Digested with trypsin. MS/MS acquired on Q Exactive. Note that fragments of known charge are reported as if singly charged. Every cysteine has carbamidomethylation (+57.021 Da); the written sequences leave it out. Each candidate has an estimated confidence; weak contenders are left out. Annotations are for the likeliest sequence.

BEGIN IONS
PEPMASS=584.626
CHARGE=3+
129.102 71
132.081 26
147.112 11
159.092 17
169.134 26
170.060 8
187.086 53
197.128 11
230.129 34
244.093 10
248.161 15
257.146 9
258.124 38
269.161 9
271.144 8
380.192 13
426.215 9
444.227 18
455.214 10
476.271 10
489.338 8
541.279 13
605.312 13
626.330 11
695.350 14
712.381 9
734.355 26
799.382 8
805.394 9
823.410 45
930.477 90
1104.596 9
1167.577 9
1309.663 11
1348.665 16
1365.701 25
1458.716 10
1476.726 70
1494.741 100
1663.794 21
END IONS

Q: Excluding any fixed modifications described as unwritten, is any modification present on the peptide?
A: No modifications to list.

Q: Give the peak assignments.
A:
mz,ion
147.112,y1+ +K
248.161,y2+ +T
489.338,y4+ +KL
1104.596,y9+
626.330,y10++ +F
1365.701,y11+ +N
1494.741,y12+ +E
258.124,b2+ +AW
129.102,y1-H2O+
1348.665,y11-NH3+
1476.726,y12-H2O+
1663.794,y13-NH3+
230.129,a2+
244.093,int(EN)
159.092,Imm-W

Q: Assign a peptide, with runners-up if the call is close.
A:
1. AWENFEENKDKLTK, probability 0.98

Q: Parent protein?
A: Uncharacterized protein (NEMVEDRAFT_v1g248130, A7SYQ0), residues 115 to 128.